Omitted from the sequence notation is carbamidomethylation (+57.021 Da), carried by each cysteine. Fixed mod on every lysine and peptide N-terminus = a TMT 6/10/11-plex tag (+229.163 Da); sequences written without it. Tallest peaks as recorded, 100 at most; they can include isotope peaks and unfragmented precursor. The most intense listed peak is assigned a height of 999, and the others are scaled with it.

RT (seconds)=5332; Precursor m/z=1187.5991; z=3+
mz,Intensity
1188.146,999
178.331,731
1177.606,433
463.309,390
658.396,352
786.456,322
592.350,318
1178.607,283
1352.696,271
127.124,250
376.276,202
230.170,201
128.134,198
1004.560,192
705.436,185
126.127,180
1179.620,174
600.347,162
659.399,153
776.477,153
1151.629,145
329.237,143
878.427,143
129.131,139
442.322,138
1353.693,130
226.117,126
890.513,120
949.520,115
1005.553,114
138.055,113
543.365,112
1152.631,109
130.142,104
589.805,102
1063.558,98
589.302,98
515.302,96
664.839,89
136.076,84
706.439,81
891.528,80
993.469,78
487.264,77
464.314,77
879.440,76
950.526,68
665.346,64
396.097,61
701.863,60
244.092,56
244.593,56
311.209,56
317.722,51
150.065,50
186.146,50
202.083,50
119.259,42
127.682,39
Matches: {"VITN(+0.98)QYNNPAGLYSSENISNFNNALESK": 0.98}
Elemental formula: C150[13C]8H244N38[15N]2O53 | Theoretical neutral mass: 3559.7837 Da | Error: -2.3 ppm | Bonds covered: 17 of 27 | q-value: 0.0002 | Order not shown by the fragments: P9-I18, S19-N20
Fragment matches: 126.127 is tag reporter, 127.124 is tag reporter, 128.134 is tag reporter, 129.131 is tag reporter, 130.142 is tag reporter, 136.076 is imm Y, 202.083 is SN internal, 226.117 is PAG internal, 230.170 is intact tag, 244.092 is N(+0.98)Q internal, 329.237 is b1, 376.276 is y1, 442.322 is b2, 463.309 is y2, 464.314 is y2 13C, 543.365 is b3, 589.302 is PAGLYS internal, 592.350 is y3, 658.396 is b4, 659.399 is b4 13C, 705.436 is y4, 706.439 is y4 13C, 776.477 is y5, 786.456 is b5, 890.513 is y6, 949.520 is b6, 950.526 is b6 13C, 1004.560 is y7, 1063.558 is b7, 1151.629 is y8, 1152.631 is y8 13C, 1177.606 is b8, 1178.607 is b8 13C, 1179.620 is b8 13C2, 1352.696 is y10, 1353.693 is y10 13C

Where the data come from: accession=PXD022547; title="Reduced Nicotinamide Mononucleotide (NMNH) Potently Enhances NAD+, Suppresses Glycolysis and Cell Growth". Biological source: Homo sapiens. The sample: material: cultured cells. enzyme=trypsin. The instrument was Orbitrap Fusion Lumos, and the fragmentation method was HCD.